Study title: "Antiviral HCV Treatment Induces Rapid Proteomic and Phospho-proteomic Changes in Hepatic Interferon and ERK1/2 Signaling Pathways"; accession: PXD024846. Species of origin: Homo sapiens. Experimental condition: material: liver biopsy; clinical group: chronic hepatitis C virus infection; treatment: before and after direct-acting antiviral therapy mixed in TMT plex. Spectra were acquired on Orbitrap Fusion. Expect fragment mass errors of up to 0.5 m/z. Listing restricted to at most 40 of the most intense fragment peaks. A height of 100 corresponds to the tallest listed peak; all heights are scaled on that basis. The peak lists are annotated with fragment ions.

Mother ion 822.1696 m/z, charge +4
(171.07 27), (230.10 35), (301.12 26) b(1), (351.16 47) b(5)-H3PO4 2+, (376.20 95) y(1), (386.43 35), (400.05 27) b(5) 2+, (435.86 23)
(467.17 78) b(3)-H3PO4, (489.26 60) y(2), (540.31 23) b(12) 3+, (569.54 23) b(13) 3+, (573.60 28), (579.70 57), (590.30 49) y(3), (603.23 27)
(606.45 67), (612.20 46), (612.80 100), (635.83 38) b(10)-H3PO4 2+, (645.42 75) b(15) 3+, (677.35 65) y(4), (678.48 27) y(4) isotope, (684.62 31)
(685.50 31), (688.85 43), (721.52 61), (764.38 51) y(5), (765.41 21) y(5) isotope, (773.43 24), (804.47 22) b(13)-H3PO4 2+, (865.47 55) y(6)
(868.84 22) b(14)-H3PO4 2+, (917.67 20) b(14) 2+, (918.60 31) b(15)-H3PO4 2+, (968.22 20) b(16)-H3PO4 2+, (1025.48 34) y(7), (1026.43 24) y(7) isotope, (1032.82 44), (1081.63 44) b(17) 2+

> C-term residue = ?
Lysine, symbol K.

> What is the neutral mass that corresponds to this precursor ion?
Using (m/z − 1.00728) × 4, the mass is 3284.649 Da.

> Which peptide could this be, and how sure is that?
[TMT6plex]-APS[Phospho]PHVVQENLHSEVVEVC[Carbamidomethyl]TSSTLK[TMT6plex]
Match confidence: 0.99